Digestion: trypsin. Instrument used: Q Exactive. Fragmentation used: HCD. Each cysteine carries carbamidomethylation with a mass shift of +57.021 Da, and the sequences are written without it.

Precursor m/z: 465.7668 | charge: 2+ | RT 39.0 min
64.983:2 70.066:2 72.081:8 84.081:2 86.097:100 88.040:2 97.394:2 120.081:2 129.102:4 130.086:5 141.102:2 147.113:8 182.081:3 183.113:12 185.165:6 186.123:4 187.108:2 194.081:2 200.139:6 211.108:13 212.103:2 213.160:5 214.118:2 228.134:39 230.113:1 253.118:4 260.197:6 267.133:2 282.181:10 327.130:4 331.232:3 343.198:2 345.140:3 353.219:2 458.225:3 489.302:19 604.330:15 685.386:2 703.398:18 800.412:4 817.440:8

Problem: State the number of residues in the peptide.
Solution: Its length is 9 residues.

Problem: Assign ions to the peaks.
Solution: 72.081 = Imm-V; 84.081 = Imm-K-NH3; 86.097 = Imm-L/I; 88.040 = Imm-D; 129.102 = y1-H2O; 130.086 = y1-NH3; 147.113 = y1; 186.123 = internal NV-CO; 200.139 = a2; 211.108 = b2-NH3; 212.103 = internal GTA-H2O; 214.118 = internal NV; 228.134 = b2; 230.113 = internal GTA; 260.197 = y2; 331.232 = y3; 343.198 = y7-H2O++; 345.140 = internal DGTA; 489.302 = y5; 604.330 = y6; 685.386 = y7-H2O; 703.398 = y7; 800.412 = y8-NH3; 817.440 = y8

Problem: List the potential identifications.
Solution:
#1 LNVDGTALK, firm, 99%

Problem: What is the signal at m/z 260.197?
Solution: That peak, m/z 260.197, is y2: the last 2 residues (LK), charge 1+.